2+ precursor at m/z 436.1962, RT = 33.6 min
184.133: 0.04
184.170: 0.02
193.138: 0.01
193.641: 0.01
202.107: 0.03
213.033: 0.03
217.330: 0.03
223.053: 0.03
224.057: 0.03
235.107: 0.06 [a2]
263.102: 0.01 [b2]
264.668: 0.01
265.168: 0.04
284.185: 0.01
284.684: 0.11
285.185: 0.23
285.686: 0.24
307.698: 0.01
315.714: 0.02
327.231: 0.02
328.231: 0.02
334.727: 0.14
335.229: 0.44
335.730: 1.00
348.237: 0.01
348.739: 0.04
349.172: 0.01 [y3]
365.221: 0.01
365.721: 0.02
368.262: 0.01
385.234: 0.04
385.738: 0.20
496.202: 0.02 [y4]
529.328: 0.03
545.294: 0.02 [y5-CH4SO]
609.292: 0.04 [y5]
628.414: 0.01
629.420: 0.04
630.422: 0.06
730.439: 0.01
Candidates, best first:
- DFLM(+15.99)SDK (40%)

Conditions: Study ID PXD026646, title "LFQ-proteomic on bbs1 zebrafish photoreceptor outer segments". The sample comes from Danio rerio. Conditions of this sample: material: photoreceptor outer segments (retina); genotype: wild type sibling; time: adult, 5 months; extract: sucrose gradient enriched outer segments. Cleavage enzyme: trypsin. Acquisition details: instrument Q Exactive HF, fragmentation HCD.